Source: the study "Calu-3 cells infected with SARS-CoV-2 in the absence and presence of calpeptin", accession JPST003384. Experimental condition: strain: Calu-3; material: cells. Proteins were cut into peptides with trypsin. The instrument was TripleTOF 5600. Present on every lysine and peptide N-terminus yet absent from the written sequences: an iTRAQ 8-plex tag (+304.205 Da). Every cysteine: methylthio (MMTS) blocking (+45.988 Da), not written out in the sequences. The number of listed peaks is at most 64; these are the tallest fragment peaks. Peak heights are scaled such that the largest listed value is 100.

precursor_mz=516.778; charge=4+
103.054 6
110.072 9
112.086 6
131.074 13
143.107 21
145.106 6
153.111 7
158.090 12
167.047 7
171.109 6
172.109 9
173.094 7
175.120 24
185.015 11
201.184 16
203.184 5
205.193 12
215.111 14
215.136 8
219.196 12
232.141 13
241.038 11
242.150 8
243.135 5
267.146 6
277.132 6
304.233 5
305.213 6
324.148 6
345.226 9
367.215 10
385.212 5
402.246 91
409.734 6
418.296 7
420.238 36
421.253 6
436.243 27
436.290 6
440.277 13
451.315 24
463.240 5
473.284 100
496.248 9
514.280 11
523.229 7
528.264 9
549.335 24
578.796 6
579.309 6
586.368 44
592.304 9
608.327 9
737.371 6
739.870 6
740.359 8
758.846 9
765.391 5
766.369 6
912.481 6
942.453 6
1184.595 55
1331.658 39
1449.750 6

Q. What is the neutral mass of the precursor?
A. 2063.083 Da = 4 × (m/z − 1.00728).

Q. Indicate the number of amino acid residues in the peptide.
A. 15 residues long.

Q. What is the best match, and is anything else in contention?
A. DHRDNLEFFLAGIGR (secure)

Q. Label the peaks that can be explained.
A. 175.120: y1; 232.141: y2; 345.226: y3; 402.246: y4; 473.284: y5; 586.368: y6; 367.215: y7²⁺; 420.238: b1; 942.453: b5; 1184.595: b7; 1331.658: b8; 739.870: b9²⁺; 158.090: y1-NH3; 215.111: y2-NH3; 242.150: internal LAG; 243.135: internal LE; 110.072: imm(H); 112.086: imm(R-NH3); 305.213: tag ion

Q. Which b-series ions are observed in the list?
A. b1, b5, b7, b8 and b9.

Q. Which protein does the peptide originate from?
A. Fatty acid synthase (FASN, P49327), residues 788 to 802.

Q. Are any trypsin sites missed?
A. n = 1; after R3.